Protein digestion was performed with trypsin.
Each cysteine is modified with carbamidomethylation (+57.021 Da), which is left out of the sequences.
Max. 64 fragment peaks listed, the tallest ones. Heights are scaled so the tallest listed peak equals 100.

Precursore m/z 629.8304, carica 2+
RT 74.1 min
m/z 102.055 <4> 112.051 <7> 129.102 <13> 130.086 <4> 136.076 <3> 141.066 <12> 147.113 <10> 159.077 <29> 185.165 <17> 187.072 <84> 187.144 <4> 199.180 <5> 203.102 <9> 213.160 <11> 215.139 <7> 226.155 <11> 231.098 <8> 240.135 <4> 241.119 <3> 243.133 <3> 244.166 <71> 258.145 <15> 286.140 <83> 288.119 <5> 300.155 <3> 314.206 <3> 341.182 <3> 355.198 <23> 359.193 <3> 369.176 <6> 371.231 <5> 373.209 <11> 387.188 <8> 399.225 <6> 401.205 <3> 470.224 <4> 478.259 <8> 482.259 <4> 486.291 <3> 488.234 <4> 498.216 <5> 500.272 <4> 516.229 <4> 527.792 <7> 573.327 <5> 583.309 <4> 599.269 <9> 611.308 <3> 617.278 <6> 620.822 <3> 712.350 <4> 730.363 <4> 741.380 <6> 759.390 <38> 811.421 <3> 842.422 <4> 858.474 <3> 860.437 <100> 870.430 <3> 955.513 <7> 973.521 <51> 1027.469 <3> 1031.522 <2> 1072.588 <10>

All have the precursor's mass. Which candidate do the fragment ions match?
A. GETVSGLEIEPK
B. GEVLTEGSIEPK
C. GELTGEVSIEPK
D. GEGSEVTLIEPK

GEVLTEGSIEPK, option B. The b and y ion matches total 8 for A, 13 for B, 10 for C and 6 for D.

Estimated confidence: high, 99%
Explained peaks: E immonium (102.06), y1-H2O (129.10), y1-NH3 (130.09), y1 (147.11), a2 (159.08), internal VL-CO (185.17), b2 (187.07), internal LT-CO (187.14), internal TE-CO (203.10), internal VL (213.16), internal LT (215.14), y2-H2O (226.16), internal TE (231.10), internal IE (243.13), y2 (244.17), a3 (258.15), b3 (286.14), internal TEG (288.12), internal VLT (314.21), y3-H2O (355.20), a4 (371.23), y3 (373.21), internal EGSI (387.19), b4 (399.23), internal LTEG (401.21), y9-H2O²⁺ (478.26), b5-H2O (482.26), y4 (486.29), b5 (500.27), y10-H2O²⁺ (527.79), y5 (573.33), b6-H2O (611.31), precursor-H2O²⁺ (620.82), y7-H2O (741.38), y7 (759.39), y8-H2O (842.42), y8 (860.44), y9-H2O (955.51), y9 (973.52), y10 (1072.59)